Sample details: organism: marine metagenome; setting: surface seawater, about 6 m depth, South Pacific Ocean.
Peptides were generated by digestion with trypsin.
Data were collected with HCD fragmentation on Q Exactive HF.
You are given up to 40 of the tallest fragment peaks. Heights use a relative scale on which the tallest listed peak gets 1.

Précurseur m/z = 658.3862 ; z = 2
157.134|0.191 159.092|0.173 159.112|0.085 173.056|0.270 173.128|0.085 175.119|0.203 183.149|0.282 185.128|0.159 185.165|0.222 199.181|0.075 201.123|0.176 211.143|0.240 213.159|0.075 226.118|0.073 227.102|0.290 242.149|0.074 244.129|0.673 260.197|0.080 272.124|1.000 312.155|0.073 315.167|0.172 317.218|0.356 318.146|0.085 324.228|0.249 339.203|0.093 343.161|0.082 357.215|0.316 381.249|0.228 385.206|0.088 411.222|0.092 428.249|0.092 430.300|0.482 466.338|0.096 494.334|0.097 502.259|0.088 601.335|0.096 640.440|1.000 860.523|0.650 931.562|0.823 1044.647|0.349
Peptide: N[Deamidated]GVLAGYPLLGLK (98%)
PTMs: deamidation on N1
Monoisotopic mass: 1314.7547 Da
Mass error: +2.4 ppm
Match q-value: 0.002
Fragment ions:
* 157.134 = int(LA-CO)
* 173.056 = b2
* 183.149 = int(PL-CO)
* 185.128 = int(LA)
* 185.165 = int(VL-CO)
* 211.143 = int(PL)
* 213.159 = int(VL)
* 242.149 = int(LAG)
* 244.129 = a3
* 260.197 = y2
* 272.124 = b3
* 317.218 = y3
* 318.146 = int(GYP)
* 324.228 = int(PLL)
* 357.215 = a4
* 381.249 = int(PLLG)
* 385.206 = b4
* 430.300 = y4
* 494.334 = int(PLLGL)
* 640.440 = y6
* 860.523 = y8
* 931.562 = y9
* 1044.647 = y10